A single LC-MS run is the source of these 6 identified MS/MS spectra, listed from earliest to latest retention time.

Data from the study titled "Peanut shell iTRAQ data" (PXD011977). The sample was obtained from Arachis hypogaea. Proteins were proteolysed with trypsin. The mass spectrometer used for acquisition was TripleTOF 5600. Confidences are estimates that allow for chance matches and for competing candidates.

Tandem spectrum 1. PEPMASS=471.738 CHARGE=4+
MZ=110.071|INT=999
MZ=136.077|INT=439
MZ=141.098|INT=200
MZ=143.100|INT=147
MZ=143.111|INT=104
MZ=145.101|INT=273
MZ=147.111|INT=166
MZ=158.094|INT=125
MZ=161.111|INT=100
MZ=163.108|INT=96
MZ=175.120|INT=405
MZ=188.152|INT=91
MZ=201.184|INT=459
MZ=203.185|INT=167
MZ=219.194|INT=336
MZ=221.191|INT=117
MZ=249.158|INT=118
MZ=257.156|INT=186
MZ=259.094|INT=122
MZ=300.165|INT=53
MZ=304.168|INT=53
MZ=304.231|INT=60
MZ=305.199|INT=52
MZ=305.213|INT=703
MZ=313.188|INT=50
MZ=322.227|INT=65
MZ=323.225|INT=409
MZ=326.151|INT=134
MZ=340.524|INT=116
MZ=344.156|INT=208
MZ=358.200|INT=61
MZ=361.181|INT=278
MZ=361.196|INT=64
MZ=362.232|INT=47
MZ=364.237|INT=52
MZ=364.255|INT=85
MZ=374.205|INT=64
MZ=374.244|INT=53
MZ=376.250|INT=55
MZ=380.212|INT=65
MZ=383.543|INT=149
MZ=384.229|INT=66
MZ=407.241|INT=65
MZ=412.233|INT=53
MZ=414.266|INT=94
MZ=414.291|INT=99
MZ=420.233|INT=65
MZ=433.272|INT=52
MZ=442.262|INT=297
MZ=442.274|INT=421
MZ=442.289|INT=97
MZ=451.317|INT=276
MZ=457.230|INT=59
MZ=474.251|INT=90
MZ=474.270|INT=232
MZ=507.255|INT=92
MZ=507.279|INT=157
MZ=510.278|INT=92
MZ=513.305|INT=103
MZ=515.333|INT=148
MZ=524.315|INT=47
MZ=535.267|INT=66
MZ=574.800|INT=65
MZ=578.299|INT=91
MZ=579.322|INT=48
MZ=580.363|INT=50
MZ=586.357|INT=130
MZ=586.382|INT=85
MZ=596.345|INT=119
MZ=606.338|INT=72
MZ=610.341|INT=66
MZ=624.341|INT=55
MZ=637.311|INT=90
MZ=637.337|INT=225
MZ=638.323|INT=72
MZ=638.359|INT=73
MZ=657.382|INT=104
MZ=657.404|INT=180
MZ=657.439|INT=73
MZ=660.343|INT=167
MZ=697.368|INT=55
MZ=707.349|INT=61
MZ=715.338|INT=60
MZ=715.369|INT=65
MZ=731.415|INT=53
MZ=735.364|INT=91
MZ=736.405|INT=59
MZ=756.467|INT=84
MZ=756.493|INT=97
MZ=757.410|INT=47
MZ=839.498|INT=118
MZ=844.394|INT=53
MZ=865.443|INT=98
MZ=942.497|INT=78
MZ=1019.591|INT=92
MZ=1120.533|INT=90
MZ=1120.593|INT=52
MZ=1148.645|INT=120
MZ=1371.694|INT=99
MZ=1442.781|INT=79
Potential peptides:
1) (+304.21)-HAIDFMEEFVWR | secure, 99%
Modifications: an iTRAQ 8-plex tag on the N-terminus | Order taken from the database: I3-M6, F9-V10
Assignments: imm H at 110.07 | whole tag at 305.21 | b1 at 442.27 | y1 at 175.12 | b2 2+ at 257.16 | y1-NH3 at 158.09 | b2 at 513.31 | b6 2+ at 510.28 | b7 2+ at 574.80 | y2 at 361.20 | y4 2+ at 304.17

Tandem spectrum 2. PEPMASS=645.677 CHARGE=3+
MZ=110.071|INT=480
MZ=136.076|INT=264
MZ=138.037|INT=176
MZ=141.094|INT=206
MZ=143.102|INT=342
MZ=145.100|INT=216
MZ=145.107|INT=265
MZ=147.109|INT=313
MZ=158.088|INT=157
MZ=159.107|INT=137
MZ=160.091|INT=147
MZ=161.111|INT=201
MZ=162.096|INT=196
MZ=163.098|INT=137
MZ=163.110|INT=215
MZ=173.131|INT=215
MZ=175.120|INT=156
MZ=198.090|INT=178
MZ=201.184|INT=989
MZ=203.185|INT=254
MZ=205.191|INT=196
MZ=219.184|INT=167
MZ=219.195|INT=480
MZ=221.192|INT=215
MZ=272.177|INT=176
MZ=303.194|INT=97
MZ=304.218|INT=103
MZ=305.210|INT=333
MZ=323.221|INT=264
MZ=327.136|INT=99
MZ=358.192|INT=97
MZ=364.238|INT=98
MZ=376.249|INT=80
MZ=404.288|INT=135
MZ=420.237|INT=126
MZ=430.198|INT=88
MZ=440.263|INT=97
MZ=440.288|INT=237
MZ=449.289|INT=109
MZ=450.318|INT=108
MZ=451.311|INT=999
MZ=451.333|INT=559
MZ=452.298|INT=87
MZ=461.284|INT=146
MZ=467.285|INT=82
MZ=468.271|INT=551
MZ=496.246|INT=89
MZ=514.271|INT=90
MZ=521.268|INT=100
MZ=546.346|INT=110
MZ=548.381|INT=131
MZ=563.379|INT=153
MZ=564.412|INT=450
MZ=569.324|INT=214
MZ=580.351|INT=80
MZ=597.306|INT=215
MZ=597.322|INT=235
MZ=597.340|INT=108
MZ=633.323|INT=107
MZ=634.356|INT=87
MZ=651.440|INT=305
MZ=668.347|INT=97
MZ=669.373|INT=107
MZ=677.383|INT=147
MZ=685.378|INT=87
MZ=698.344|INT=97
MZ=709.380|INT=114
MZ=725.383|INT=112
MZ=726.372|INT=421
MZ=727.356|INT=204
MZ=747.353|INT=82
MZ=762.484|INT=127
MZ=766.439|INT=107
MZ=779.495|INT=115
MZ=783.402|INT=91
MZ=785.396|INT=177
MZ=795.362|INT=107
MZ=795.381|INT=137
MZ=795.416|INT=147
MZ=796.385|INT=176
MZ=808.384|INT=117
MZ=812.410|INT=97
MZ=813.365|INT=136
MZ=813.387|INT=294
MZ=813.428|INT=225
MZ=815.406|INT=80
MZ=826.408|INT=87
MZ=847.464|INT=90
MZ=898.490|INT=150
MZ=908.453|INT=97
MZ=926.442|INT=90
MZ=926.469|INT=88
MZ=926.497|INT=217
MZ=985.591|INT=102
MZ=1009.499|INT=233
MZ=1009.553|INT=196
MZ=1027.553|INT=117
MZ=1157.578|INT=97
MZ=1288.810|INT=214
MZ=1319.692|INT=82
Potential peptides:
1) (+304.21)-YEESLTEQSLK(+304.21) | secure, 99%
Modifications: an iTRAQ 8-plex tag on the N-terminus and an iTRAQ 8-plex tag on K11 | Order taken from the database: T6-E7
Assignments: y1 at 451.31 | b1 at 468.27 | y2 at 564.41 | b3 at 726.37 | y3 at 651.44 | b4 at 813.39 | imm Y at 136.08 | a1 at 440.29 | b2 at 597.32 | b6-H2O at 1009.50 | a2 at 569.32 | a4 at 785.40 | a5 at 898.49 | b4-H2O at 795.38 | y4 at 779.50 | y10-H2O 2+ at 725.38 | b5-H2O at 908.45 | b5 at 926.47

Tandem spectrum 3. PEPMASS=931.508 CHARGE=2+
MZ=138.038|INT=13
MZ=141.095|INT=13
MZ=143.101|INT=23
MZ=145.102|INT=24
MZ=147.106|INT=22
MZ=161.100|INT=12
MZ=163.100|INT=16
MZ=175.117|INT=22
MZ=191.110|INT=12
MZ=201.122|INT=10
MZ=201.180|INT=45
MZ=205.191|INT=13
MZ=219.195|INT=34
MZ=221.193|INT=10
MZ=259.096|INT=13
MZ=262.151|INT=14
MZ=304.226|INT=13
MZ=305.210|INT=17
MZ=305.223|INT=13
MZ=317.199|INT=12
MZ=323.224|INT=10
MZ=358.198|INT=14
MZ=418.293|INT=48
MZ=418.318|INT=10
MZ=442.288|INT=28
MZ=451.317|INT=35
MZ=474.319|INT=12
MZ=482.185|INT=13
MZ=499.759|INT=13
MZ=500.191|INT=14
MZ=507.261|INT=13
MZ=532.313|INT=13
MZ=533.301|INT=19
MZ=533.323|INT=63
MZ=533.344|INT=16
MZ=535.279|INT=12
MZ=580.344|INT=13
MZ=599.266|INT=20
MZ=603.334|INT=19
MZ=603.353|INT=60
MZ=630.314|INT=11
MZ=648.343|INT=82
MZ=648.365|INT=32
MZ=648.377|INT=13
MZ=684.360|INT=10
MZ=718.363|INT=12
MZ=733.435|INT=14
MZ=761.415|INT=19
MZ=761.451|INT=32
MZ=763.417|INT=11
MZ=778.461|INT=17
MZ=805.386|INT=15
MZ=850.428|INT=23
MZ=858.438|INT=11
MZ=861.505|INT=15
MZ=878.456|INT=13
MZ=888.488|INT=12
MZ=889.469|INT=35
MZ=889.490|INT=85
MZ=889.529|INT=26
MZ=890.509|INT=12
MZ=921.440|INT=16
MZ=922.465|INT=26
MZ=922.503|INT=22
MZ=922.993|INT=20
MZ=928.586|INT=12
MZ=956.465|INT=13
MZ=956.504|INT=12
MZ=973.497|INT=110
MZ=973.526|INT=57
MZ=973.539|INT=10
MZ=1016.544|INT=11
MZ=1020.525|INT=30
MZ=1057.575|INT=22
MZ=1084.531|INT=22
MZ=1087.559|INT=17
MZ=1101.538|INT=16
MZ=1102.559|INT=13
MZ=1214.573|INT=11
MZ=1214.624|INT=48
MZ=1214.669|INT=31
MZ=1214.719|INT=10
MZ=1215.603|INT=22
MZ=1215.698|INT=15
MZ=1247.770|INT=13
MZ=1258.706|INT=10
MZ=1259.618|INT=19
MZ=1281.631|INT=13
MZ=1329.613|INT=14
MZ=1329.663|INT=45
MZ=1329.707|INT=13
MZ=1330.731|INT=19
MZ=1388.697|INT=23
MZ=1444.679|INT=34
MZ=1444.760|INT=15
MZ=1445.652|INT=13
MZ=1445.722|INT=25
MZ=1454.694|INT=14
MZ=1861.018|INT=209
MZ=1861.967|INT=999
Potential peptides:
1) (+304.21)-LDDLQPASDEVISR | secure, 99%
Modifications: an iTRAQ 8-plex tag on the N-terminus | Order taken from the database: P6-A7, V11-I12
Assignments: precursor at 1861.97 | y9 at 973.50 | b5 at 889.49 | b3 at 648.34 | b2 at 533.32 | y5 at 603.35 | y11 at 1214.62 | b1 at 418.29 | y12 at 1329.66 | y13 at 1444.68 | b10 at 1388.70 | b7 at 1057.58 | y1 at 175.12 | precursor-H2O 2+ at 922.50 | y10-NH3 at 1084.53 | internal PASDEV at 599.27 | precursor-NH3 2+ at 922.99 | b4 at 761.42 | b9 at 1259.62 | whole tag at 305.21 | y10 at 1101.54 | y7 at 805.39 | internal PASDE at 500.19 | y2 at 262.15 | a4 at 733.44 | y9-NH3 at 956.47 | y6 at 718.36 | y8-H2O at 858.44

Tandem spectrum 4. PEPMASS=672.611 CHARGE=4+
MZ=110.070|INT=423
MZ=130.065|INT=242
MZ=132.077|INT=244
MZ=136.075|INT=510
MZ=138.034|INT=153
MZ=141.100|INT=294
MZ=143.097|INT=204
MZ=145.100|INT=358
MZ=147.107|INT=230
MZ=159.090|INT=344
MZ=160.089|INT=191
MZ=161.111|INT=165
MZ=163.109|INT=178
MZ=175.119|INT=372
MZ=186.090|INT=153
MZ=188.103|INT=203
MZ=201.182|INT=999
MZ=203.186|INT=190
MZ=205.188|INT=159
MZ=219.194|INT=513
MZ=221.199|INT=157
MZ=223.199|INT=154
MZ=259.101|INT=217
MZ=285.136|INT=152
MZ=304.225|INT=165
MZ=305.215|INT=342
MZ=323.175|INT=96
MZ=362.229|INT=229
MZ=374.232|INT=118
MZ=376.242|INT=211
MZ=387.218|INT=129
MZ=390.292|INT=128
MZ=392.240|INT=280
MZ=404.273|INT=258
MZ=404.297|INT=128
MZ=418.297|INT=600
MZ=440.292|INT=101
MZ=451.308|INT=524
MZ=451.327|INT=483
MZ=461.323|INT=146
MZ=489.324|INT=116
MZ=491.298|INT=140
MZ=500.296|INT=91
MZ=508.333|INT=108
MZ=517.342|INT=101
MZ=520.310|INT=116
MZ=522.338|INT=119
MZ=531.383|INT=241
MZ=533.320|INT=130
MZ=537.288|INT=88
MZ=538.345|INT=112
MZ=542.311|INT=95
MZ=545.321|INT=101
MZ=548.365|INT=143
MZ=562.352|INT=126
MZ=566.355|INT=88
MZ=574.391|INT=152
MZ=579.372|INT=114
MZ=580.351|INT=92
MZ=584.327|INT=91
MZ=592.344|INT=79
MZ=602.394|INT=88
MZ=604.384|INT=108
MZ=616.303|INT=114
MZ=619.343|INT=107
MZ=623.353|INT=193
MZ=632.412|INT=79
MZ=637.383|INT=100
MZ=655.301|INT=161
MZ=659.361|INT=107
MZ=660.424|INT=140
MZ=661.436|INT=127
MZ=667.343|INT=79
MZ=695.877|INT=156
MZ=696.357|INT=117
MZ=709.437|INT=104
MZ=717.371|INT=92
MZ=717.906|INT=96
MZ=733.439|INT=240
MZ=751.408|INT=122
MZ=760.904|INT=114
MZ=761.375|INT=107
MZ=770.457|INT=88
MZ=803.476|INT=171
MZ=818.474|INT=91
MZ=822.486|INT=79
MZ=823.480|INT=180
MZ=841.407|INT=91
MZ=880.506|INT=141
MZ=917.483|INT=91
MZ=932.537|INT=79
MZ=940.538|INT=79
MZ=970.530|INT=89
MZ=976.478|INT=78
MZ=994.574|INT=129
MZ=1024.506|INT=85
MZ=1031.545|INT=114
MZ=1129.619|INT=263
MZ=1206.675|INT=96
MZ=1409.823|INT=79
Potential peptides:
1) (+304.21)-LLEYGNM(+15.99)LVQEQENVK(+304.21)R | probable, 90%
Modifications: an iTRAQ 8-plex tag on the N-terminus, oxidation on M7 and an iTRAQ 8-plex tag on K16 | Order taken from the database: N6-Q10, E11-K16
Assignments: b1 at 418.30 | imm Y at 136.08 | y1 at 175.12 | whole tag at 305.22 | b2 at 531.38 | b4 at 823.48 | b5 at 880.51 | b3 at 660.42 | y8-NH3 2+ at 659.36 | y7 at 1206.68 | y5-NH3 at 932.54

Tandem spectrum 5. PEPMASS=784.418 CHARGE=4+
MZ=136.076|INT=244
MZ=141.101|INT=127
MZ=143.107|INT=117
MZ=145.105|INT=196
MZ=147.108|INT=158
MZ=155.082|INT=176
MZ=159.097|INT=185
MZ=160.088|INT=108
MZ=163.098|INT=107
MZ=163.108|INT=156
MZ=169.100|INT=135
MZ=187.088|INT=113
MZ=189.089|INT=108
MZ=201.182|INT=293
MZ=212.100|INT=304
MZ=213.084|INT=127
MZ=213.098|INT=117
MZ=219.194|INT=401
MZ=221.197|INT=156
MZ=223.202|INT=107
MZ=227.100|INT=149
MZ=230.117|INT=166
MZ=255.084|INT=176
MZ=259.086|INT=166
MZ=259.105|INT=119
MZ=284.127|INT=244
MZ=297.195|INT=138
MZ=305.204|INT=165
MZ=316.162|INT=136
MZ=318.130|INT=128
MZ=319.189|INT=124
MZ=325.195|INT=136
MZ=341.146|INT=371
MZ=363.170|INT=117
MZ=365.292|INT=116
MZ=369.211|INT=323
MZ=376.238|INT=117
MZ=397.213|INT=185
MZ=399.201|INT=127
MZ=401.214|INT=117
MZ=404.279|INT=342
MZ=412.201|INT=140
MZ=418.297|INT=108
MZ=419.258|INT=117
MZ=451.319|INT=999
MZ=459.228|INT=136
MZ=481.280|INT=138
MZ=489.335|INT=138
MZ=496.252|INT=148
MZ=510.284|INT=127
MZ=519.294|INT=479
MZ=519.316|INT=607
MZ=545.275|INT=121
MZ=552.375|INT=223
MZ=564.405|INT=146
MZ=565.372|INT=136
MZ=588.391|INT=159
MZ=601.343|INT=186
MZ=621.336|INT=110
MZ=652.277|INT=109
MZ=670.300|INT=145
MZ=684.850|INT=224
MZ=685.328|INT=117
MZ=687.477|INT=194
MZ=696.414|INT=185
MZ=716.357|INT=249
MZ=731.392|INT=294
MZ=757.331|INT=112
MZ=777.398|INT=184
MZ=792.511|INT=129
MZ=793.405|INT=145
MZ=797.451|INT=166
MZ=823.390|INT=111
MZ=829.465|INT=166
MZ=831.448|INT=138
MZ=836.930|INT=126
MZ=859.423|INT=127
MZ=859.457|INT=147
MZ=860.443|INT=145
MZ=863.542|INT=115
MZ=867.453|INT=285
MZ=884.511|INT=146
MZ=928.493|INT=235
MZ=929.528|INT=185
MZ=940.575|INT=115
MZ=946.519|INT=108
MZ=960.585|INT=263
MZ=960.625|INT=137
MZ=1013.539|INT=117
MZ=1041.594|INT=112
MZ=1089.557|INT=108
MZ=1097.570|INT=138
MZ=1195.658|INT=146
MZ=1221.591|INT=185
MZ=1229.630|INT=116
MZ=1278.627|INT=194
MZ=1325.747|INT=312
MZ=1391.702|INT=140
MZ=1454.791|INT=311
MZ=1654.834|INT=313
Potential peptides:
1) (+304.21)-ALVVHSEGLDEMSPLGPGIVLDVTPER | probable, 90%
Modifications: an iTRAQ 8-plex tag on the N-terminus | Order taken from the database: A1-L2, H5-D10, P14-G16, P17-G18, V20-L21, D22-T24, P25-R27
Assignments: b13-H2O at 1654.83 | b10 at 1325.75 | b11 at 1454.79 | y6 at 716.36 | y8 at 928.49 | b4 at 687.48 | b3 at 588.39 | y11 at 1195.66 | b12 2+ at 793.41 | b2 at 489.34 | b13 2+ at 836.93 | y3 at 401.21 | y9 at 1041.59

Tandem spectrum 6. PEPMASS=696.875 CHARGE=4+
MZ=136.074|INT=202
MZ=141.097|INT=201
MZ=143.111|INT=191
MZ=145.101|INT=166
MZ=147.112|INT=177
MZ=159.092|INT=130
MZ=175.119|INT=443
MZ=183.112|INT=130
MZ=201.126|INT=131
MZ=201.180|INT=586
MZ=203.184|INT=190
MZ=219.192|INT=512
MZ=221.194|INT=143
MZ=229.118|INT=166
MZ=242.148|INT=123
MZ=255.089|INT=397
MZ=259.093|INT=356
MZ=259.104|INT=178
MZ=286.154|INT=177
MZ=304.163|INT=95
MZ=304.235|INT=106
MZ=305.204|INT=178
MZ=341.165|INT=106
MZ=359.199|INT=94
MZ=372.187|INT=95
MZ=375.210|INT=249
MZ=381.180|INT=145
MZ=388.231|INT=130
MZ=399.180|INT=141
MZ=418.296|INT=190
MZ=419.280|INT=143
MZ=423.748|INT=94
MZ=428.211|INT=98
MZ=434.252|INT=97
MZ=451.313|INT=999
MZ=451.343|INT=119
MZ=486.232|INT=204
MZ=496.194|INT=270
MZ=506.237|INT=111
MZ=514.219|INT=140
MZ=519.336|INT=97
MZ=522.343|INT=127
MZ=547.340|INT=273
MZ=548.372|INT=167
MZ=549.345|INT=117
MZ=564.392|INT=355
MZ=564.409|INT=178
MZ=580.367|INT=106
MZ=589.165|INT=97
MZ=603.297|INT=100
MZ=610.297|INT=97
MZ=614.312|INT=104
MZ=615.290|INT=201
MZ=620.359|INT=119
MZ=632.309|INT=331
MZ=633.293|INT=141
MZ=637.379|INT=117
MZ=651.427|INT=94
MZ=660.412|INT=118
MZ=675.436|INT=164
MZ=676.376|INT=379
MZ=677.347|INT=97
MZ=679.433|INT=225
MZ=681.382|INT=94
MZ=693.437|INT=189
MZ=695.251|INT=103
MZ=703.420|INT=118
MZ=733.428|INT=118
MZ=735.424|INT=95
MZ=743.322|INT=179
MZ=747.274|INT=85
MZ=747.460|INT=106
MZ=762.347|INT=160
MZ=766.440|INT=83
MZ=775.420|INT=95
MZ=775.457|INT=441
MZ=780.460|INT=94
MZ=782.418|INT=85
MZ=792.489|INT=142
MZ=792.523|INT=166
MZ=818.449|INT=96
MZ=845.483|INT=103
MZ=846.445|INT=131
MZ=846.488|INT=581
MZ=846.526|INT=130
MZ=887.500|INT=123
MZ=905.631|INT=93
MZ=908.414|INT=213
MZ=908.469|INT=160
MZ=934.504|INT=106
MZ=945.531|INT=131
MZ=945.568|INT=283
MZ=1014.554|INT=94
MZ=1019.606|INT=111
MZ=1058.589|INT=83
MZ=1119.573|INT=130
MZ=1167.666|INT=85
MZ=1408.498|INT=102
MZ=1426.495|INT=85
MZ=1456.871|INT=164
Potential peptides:
1) (+304.21)-SLDLSNNALSGEIPASFAELK(+304.21) | probable, 90%
Modifications: an iTRAQ 8-plex tag on the N-terminus and an iTRAQ 8-plex tag on K21 | Order taken from the database: S1-D3, S5-N6, N7-A8, L9-A18
Assignments: y1 at 451.31 | y3 at 693.44 | y2 at 564.41 | y3-H2O at 675.44 | b8 at 1119.57 | b3 at 620.36 | b4 at 733.43 | b6 at 934.50 | y4-NH3 at 747.46